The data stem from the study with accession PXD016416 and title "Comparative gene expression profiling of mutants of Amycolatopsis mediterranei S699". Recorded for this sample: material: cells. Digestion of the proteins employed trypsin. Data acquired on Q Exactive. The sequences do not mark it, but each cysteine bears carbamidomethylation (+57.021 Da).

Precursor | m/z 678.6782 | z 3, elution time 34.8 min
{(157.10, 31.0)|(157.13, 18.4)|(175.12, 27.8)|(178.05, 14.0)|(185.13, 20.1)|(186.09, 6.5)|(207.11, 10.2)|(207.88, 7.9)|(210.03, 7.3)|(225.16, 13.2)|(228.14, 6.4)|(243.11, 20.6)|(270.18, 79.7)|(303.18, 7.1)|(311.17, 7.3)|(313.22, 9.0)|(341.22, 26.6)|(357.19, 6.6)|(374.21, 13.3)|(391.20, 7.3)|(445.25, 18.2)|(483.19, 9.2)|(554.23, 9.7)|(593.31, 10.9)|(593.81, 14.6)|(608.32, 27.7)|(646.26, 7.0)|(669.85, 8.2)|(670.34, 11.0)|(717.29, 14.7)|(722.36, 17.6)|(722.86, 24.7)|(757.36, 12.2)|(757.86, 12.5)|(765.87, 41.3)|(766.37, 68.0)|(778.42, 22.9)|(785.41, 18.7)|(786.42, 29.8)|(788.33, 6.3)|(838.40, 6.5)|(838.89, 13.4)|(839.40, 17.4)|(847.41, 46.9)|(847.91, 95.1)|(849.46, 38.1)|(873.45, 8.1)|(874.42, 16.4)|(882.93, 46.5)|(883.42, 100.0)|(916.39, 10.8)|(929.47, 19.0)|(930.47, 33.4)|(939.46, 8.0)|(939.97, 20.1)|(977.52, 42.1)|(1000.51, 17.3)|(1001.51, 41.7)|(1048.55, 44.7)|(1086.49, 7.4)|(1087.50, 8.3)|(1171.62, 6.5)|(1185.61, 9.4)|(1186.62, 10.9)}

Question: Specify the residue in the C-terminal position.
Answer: R, that is, arginine.

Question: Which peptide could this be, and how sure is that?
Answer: GVIAYSSGNHAQAVAYAAQR 0.99

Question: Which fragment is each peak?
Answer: 157.10 [b2]; 157.13 [internal-IA-CO]; 175.12 [y1]; 185.13 [internal-IA]; 270.18 [b3]; 303.18 [y2]; 313.22 [a4]; 341.22 [b4]; 357.19 [y3-NH3]; 374.21 [y3]; 445.25 [y4]; 593.31 [y11++]; 593.81 [y11++ isotope]; 608.32 [y5]; 722.36 [y14++]; 722.86 [y14++ isotope]; 757.36 [y15-NH3++]; 757.86 [y15-NH3++ isotope]; 765.87 [y15++]; 766.37 [y15++ isotope]; 778.42 [y7]; 838.40 [y16-H2O++]; 838.89 [y16-NH3++]; 839.40 [y16-NH3++ isotope]; 847.41 [y16++]; 847.91 [y16++ isotope]; 849.46 [y8]; 874.42 [y17-NH3++]; 882.93 [y17++]; 939.46 [y18++]; 977.52 [y9]; 1048.55 [y10]; 1185.61 [y11]; 1186.62 [y11 isotope]
Probably co-isolated: ANGLAGSPAEVVDR (2+), giving 186.09 [b2]; 243.11 [b3]; 785.41 [y7]; 929.47 [y9]; 1000.51 [y10]